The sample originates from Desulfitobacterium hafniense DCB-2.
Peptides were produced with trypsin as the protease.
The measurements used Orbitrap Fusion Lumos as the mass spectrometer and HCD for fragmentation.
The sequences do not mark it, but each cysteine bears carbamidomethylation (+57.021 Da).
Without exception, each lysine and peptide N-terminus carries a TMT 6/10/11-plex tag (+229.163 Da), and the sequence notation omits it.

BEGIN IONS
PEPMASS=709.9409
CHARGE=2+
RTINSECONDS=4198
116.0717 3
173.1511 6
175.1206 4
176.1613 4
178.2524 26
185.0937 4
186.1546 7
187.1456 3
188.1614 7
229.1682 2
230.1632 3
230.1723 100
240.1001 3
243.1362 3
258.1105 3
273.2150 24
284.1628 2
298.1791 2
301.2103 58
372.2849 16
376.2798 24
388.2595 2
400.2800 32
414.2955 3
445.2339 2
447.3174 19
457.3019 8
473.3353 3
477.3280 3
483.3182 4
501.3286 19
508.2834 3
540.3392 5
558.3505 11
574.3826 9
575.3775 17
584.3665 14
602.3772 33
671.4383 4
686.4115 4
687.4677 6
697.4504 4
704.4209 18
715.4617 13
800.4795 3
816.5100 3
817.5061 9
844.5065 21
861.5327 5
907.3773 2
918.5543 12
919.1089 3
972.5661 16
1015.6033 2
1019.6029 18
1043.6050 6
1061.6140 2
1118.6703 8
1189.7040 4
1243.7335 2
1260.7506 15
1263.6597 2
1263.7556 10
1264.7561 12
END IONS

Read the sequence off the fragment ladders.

Precursor m/z 709.9409 at 2+ works out to 1417.867 Da neutral mass.

y series, reading in from the C-terminus, initial value water plus a proton (19.018):
y1 376.2798: +357.2620 = K(+229.16)
y2 447.3174: +71.0376 = A
y3 575.3775: +128.0601 = Q
y4 704.4209: +129.0434 = E
y5 817.5061: +113.0852 = L/I
y6 918.5543: +101.0482 = T
y7 1019.6029: +101.0486 = T
y8 1118.6703: +99.0674 = V
Last y -> MH+ (whole peptide): 300.20 = A with the terminal +229.16

b ions read from the N-terminal end; the starting point is a proton (1.007):
b1 301.2103: +300.2030 = A with the terminal +229.16
b2 400.2800: +99.0697 = V
b3 501.3286: +101.0486 = T
b4 602.3772: +101.0486 = T
b5 715.4617: +113.0845 = L/I
b6 844.5065: +129.0448 = E
b7 972.5661: +128.0596 = Q
b8 1043.6050: +71.0389 = A
Step from the last b ion to MH+ less water: 357.26 = K(+229.16)

Peptide match AVTTIEQAK; calc. mass 1417.855 Da. These steps cannot tell L from I.

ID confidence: very strong, 99%
Assignments: 230.1723: intact tag, 301.2103: b1, 602.3772: b4, 400.2800: b2, 273.2150: a1, 376.2798: y1, 844.5065: b6, 501.3286: b3, 447.3174: y2, 704.4209: y4, 1019.6029: y7, 575.3775: y3, 372.2849: a2, 972.5661: b7, 584.3665: b4-H2O, 715.4617: b5, 918.5543: y6, 558.3505: y3-NH3, 817.5061: y5, 574.3826: a4, 1118.6703: y8, 687.4677: a5, 1043.6050: b8, 686.4115: y4-H2O, 697.4504: b5-H2O, 483.3182: b3-H2O, 800.4795: y5-NH3, 243.1362: int IE, 816.5100: a6, 258.1105: int EQ, 473.3353: a3, 240.1001: int EQ-H2O, 1015.6033: a8, 445.2339: int TTIE